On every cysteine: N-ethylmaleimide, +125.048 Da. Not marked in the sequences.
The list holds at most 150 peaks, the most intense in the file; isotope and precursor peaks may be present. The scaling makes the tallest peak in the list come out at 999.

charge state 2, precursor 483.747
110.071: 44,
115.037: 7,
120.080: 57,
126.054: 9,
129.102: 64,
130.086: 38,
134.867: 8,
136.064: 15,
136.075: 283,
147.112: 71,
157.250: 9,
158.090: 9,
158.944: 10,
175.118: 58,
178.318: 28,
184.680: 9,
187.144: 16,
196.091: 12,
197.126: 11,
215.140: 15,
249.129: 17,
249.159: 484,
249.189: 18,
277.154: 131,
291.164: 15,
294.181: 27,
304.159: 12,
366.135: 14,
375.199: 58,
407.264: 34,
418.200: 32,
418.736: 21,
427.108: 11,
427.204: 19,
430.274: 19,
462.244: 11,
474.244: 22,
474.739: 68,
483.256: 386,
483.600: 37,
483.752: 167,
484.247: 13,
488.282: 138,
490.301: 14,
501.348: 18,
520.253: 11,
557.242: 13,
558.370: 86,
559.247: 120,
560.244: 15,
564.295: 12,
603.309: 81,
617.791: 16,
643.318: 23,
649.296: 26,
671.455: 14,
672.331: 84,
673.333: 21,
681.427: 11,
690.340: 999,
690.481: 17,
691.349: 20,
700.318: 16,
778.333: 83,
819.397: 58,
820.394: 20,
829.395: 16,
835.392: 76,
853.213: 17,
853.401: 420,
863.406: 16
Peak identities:
175.118,y1+ +R
304.159,y2+ +E
603.309,y5+ +VAE
690.340,y6+ +S
853.401,y7+ +Y
427.204,y7++
277.154,b2+ +LY
158.090,y1-NH3+
672.331,y6-H2O+
835.392,y7-H2O+
418.200,y7-H2O++
249.159,a2+
474.739,prec-H2O++
136.075,Y immonium
673.333,y6-H2O+ iso1
691.349,y6+ iso1
Shortlist:
#1 LYSVAEER [75%]
Neutral mass: 965.479 Da

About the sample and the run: The study's record names Yarrowia lipolytica and Rhodotorula toruloides. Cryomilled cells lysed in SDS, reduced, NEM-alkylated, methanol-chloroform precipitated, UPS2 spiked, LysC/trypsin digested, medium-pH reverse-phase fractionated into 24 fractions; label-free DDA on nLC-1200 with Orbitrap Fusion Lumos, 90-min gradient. Experimental condition: strain: IFO0880; material: cells; method: label-free data-dependent acquisition, Orbitrap Fusion Lumos. The digest was prepared with trypsin. The spectra were recorded with HCD fragmentation.